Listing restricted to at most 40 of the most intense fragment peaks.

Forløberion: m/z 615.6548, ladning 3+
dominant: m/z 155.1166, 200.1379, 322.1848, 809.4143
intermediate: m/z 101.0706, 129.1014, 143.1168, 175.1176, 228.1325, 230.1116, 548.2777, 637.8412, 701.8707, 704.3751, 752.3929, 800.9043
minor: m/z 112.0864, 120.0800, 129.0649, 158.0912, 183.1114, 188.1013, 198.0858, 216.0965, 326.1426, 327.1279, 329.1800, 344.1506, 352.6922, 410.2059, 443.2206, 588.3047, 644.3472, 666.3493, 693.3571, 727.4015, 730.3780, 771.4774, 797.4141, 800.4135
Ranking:
  (cam)-GINTQVVKEDRPEFR (confidence 70%)
Annotated peaks:
ion	m/z
imm. Q	101.0706
imm. R-NH3	112.0864
imm. F	120.0800
y1-NH3	158.0912
y1	175.1176
internal NT-CO	188.1013
internal NT-H2O	198.0858
a2	200.1379
internal NT	216.0965
b2	228.1325
internal TQ	230.1116
y2	322.1848
internal INT	329.1800
y5++	352.6922
y6++	410.2059
b4	443.2206
y4	548.2777
y9++	588.3047
y10++	637.8412
y11-NH3++	693.3571
y11++	701.8707
y5	704.3751
y12++	752.3929
y13-H2O++	800.4135
y13-NH3++	800.9043
y13++	809.4143

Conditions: The sample was sourced from Streptomyces coelicolor A3(2). Sample conditions: strain: A3(2); material: 70S ribosome fraction; genotype: wblC deletion mutant; treatment: tetracycline; dose: 0.25 µg/ml; time: 2 h. The protease here was trypsin. Instrument: Q Exactive; fragmentation: HCD.